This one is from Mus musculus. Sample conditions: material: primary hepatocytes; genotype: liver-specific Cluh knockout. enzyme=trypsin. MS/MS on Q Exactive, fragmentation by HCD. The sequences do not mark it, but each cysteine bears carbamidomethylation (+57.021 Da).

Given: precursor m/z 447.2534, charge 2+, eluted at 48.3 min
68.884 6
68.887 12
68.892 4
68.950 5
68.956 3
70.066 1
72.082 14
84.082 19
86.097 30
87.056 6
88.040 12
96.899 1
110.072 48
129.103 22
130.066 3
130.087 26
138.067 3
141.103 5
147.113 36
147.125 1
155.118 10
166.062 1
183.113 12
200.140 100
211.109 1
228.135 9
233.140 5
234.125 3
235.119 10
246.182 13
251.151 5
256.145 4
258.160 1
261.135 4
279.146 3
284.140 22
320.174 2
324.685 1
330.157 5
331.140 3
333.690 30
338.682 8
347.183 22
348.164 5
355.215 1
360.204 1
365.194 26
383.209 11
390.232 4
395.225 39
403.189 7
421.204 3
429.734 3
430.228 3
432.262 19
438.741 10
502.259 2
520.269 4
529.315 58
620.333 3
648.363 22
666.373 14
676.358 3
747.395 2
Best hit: NIHPWVK, 99%
Theoretical neutral mass: 892.4919 Da; Error: +0.4 ppm; Backbone bonds with an ion: 6 of 6; Source protein: Carbamoyl-phosphate synthase [ammonia], mitochondrial (Cps1, Q8C196); Residues: 936-942; Taxon: Mus musculus; Precursor neutral mass: 892.492 Da; Order taken from the database: none
Fragment matches:
147.113	y(1) +K
246.182	y(2) +V
432.262	y(3) +W
529.315	y(4) +P
666.373	y(5) +H
333.690	y(5)^2
390.232	y(6)^2 +I
228.135	b(2) +NI
365.194	b(3) +H
747.395	b(6) +PWV
129.103	y(1)-18
130.087	y(1)-17
211.109	b(2)-17
347.183	b(3)-18
348.164	b(3)-17
87.056	a(1)
200.140	a(2)
438.741	p-17^2
235.119	int. HP
251.151	int. IH
256.145	int. PW-28
284.140	int. PW
383.209	int. PWV
520.269	int. HPWV
70.066	Imm-P
72.082	Imm-V
84.082	Imm-K-17
86.097	Imm-L/I
110.072	Imm-H